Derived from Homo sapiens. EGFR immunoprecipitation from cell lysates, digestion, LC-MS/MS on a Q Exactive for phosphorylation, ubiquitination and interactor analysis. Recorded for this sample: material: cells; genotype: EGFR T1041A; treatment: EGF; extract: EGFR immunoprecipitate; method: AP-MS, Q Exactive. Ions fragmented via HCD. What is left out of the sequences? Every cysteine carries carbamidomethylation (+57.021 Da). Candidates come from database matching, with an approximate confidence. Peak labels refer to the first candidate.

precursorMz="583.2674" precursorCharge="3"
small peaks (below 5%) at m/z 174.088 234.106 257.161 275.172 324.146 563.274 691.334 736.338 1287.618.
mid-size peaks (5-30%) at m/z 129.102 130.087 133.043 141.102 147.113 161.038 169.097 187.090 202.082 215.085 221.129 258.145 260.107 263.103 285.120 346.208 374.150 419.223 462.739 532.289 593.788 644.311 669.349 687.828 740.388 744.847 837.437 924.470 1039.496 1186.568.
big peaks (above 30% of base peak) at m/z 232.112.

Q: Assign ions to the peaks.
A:
129.102: y1-H2O
130.087: y1-NH3
133.043: a1
141.102: int PA-CO
147.113: y1
169.097: int PA
174.088: int NS-CO
202.082: int NS
232.112: a2
257.161: y2-H2O
258.145: y2-NH3
260.107: b2
263.103: int FD
275.172: y2
324.146: int HW
346.208: y3
374.150: b3
419.223: y7++
462.739: y8++
532.289: y4
563.274: int PAHWA
593.788: y10++
644.311: y11++
669.349: y5
687.828: y12++
691.334: int PAHWAQ
736.338: y13-NH3++
740.388: y6
744.847: y13++
837.437: y7
924.470: y8
1039.496: y9
1186.568: y10
1287.618: y11

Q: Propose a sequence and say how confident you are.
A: {"CVNSTFDSPAHWAQK": "99%"}

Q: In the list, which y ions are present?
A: y1, y2, y3, y4, y5, y6, y7, y8, y9, y10, y11, y12 and y13.

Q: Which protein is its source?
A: Epidermal growth factor receptor (EGFR, P00533), residues 1146 to 1160.

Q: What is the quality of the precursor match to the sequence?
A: The calculated m/z comes out at 583.2667, for an error of +1.1 ppm.

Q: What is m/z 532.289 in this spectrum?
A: The peak at m/z 532.289 is y4: the last 4 residues (WAQK), charge 1+.